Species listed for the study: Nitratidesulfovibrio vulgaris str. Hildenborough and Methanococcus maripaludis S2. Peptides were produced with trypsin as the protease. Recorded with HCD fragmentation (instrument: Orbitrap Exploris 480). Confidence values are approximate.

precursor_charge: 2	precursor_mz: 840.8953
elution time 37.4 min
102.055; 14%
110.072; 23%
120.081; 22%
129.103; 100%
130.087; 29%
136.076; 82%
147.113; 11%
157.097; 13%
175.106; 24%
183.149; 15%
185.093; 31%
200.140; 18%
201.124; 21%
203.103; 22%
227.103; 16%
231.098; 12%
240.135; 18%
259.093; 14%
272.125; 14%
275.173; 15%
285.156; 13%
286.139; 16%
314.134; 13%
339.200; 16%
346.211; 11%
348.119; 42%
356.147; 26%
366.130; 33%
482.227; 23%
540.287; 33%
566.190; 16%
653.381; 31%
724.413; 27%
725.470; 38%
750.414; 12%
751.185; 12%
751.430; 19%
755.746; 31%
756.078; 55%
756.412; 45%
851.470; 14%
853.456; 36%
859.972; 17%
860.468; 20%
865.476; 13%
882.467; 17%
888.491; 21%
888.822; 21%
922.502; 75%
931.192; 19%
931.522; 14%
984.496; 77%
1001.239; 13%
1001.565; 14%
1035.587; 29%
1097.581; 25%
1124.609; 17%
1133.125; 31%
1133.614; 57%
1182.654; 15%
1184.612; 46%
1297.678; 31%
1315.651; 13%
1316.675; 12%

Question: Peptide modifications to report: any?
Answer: No, there is none to report.

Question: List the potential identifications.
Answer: DSYMSIMEALGHAGAK (confidence 99%)

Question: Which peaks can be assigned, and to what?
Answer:
* 147.113 = y1
* 275.173 = y3
* 346.211 = y4
* 540.287 = y6
* 653.381 = y7
* 724.413 = y8
* 853.456 = y9
* 984.496 = y10
* 1097.581 = y11
* 1184.612 = y12
* 1315.651 = y13
* 366.130 = b3
* 129.103 = y1-H2O
* 130.087 = y1-NH3
* 200.140 = y2-H2O
* 201.124 = y2-NH3
* 348.119 = b3-H2O
* 566.190 = b5-H2O
* 102.055 = imm(E)
* 110.072 = imm(H)
* 136.076 = imm(Y)

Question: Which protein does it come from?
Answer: CTP synthase (pyrG, Q6LYU4, Methanococcus maripaludis), residues 301 to 316.